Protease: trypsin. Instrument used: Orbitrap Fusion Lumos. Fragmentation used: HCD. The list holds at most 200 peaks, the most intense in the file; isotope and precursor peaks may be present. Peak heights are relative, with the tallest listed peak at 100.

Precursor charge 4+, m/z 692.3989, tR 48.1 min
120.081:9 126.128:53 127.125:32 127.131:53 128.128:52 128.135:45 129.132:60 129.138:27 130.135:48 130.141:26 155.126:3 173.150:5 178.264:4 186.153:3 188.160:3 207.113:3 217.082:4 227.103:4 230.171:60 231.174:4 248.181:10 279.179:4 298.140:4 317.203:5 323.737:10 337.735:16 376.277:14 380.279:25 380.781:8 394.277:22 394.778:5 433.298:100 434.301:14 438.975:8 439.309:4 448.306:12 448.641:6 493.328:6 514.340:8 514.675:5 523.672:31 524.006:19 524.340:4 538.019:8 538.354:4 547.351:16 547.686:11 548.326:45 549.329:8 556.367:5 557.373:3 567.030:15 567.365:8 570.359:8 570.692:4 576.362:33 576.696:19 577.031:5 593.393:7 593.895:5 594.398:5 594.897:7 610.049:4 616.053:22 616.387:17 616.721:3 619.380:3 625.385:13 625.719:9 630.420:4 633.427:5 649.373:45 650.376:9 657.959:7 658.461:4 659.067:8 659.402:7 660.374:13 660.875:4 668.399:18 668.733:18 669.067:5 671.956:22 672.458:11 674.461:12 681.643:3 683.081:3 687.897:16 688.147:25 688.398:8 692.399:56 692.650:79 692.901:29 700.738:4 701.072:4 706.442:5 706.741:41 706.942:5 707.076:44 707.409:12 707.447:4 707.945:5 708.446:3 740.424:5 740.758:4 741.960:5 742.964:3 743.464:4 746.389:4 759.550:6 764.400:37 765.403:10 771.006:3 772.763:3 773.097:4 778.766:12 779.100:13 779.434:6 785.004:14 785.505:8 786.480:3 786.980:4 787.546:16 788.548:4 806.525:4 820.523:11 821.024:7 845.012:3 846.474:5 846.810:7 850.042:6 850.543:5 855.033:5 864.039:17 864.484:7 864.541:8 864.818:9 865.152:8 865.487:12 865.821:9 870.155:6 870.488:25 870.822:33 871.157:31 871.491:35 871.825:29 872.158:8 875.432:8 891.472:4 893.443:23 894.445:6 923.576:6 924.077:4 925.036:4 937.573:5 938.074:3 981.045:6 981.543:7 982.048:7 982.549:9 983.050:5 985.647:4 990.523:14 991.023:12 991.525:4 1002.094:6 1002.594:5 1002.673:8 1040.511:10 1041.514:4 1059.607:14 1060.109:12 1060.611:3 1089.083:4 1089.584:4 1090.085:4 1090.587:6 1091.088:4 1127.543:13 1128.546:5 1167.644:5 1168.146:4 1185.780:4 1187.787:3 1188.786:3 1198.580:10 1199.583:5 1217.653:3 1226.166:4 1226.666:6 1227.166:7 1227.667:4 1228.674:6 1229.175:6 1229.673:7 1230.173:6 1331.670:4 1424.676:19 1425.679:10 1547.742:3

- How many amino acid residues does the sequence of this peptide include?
  17 residues long.

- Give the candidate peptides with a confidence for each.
  (+229.16)-SK(+229.16)LPTK(+229.16)PEASFEDTDGK(+229.16)
Confidence: 99%
Lower-ranked matches: none

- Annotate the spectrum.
  433.30 -> y2 | 692.65 -> precursor++++ iso1 | 230.17 -> intact tag | 129.13 -> tag reporter | 692.40 -> precursor++++ | 126.13 -> tag reporter | 127.13 -> tag reporter | 128.13 -> tag reporter | 130.14 -> tag reporter | 548.33 -> y3 | 128.14 -> tag reporter | 649.37 -> y4 | 707.08 -> b13+++ iso1 | 706.74 -> b13+++ | 764.40 -> y5 | 576.36 -> b10+++ | 127.13 -> tag reporter | 523.67 -> b8+++ | 692.90 -> precursor++++ iso2 | 129.14 -> tag reporter | 130.14 -> tag reporter | 688.15 -> precursor-NH3++++ | 893.44 -> y6 | 394.28 -> b3++ | 671.96 -> b6++ | 1424.68 -> y11 | 524.01 -> b8+++ iso1 | 576.70 -> b10+++ iso1 | 668.40 -> b12+++ | 668.73 -> b12+++ iso1 | 864.04 -> b10++ | 787.55 -> b3 | 687.90 -> precursor-H2O++++ | 547.35 -> b9+++ | 337.74 -> b2++ | 1059.61 -> b13++ | 376.28 -> y1 | 990.52 -> y14++ | 434.30 -> y2 iso1 | 785.00 -> b8++ | 779.10 -> b15+++ iso1 | 1127.54 -> y8 | 625.39 -> b11+++ | 674.46 -> b2 | 1060.11 -> b13++ iso1 | 991.02 -> y14++ iso1 | 778.77 -> b15+++ | 448.31 -> b6+++ | 707.41 -> b13+++ iso2 | 547.69 -> b9+++ iso1 | 672.46 -> b6++ iso1 | 820.52 -> b9++ | 1198.58 -> y9 | 1040.51 -> y7 | 765.40 -> y5 iso1 | 1425.68 -> y11 iso1 | 625.72 -> b11+++ iso1 | 650.38 -> y4 iso1 | 120.08 -> imm(F) | 864.54 -> b10++ iso1 | 688.40 -> precursor-NH3++++ iso1 | 785.51 -> b8++ iso1 | 549.33 -> y3 iso1 | 875.43 -> y6-H2O | 821.02 -> b9++ iso1 | 759.55 -> a3 | 1002.09 -> b12++ | 493.33 -> b5++ | 894.45 -> y6 iso1 | 779.43 -> b15+++ iso2 | 448.64 -> b6+++ iso1 | 1002.59 -> b12++ iso1 | 394.78 -> b3++ iso1 | 669.07 -> b12+++ iso2 | 556.37 -> int. PTK(+229.16) | 317.20 -> b1 | 1199.58 -> y9 iso1 | 937.57 -> b11++ | 740.42 -> b14+++ | 577.03 -> b10+++ iso2 | 1167.64 -> b15++ | 1128.55 -> y8 iso1 | 855.03 -> b10-H2O++ | 538.35 -> int. PTK(+229.16)-H2O | 746.39 -> y5-H2O | 788.55 -> b3 iso1 | 985.65 -> b5 | 298.14 -> int. PEA | 1168.15 -> b15++ iso1 | 891.47 -> y12++ | 217.08 -> int. DT | 1041.51 -> y7 iso1 | 231.17 -> intact tag iso1 | 991.53 -> y14++ iso2 | 524.34 -> b8+++ iso2 | 740.76 -> b14+++ iso1 | 227.10 -> int. PE | 1060.61 -> b13++ iso2 | 938.07 -> b11++ iso1 | 557.37 -> int. PTK(+229.16) iso1

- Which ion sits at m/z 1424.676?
  m/z 1424.676: y11, the last 11 residues (PEASFEDTDGK), charge 1+.

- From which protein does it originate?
  Liprin-beta-1 isoform X1 (Ppfibp1, A0A9J7H8G1), residues 400 to 416 (shared; other genes: 1).

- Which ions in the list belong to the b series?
  b1, b2, b3, b5, b6, b8, b9, b10, b11, b12, b13, b14 and b15.

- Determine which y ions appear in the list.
  y1, y2, y3, y4, y5, y6, y7, y8, y9, y11, y12 and y14.